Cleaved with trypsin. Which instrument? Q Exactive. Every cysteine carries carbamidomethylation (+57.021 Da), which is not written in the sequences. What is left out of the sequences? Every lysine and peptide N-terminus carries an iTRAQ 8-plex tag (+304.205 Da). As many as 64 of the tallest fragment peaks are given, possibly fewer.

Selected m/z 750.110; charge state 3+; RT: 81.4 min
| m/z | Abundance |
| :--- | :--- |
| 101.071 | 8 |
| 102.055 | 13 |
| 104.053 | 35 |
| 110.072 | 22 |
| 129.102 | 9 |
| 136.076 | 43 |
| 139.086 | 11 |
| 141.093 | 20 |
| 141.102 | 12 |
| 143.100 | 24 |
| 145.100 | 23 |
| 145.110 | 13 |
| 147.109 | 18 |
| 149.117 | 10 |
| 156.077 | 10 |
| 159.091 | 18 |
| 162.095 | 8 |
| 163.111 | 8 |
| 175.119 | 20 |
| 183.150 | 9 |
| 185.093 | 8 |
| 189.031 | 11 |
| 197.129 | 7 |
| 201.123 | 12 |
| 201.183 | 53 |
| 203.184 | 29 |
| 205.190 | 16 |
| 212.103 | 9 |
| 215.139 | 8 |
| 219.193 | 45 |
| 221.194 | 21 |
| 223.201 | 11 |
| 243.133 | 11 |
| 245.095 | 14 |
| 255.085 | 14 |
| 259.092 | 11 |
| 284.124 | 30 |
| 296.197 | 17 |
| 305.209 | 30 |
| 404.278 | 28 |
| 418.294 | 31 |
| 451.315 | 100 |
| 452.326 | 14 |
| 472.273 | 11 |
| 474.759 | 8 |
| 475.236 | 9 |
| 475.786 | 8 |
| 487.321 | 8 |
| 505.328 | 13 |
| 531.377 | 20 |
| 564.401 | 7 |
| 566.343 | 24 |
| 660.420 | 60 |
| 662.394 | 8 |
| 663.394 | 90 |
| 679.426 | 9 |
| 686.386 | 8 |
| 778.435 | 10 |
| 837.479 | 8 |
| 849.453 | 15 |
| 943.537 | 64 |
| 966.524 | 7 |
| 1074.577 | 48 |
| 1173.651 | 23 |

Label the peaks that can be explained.
451.315 (y1); 566.343 (y2); 663.394 (y3); 418.294 (b1); 531.377 (b2); 660.420 (b3); 943.537 (b6); 1074.577 (b7); 1173.651 (b8); 284.124 (PAD internal); 102.055 (immonium E); 104.053 (immonium M); 305.209 (cleaved tag)

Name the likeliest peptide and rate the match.
LLEPADMVLLSVPDK
Est. probability: 0.99
Not ruled out: none

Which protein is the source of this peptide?
EH domain-binding protein 1-like protein 1 (EHBP1L1, Q8N3D4), residues 1113 to 1127.

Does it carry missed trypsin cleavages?
The peptide contains none.